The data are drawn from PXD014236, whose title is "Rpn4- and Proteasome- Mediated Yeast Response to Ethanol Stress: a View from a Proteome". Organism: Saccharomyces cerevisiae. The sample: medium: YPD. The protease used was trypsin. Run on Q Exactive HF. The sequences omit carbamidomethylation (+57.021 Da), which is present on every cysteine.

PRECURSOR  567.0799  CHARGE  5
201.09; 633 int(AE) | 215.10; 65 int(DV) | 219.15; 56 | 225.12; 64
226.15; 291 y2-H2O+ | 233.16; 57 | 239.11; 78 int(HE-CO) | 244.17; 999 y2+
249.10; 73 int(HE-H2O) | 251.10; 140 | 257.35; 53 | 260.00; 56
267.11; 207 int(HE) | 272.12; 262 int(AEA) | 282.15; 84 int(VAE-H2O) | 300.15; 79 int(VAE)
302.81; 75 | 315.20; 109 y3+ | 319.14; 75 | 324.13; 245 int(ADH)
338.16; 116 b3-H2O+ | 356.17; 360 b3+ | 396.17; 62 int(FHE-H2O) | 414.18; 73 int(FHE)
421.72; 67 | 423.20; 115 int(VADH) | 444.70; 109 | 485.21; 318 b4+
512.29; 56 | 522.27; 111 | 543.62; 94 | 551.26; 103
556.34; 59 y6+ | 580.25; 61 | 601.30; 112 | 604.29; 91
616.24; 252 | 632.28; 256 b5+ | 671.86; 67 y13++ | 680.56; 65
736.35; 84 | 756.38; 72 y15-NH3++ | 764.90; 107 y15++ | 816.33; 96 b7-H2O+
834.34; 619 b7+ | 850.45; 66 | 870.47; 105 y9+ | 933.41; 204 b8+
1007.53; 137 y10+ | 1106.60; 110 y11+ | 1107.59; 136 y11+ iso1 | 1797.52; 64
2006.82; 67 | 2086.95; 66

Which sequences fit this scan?
AFHEFSDVAEAVADHVVHAQDGALAPK [0.99]

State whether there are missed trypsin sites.
No missed cleavages.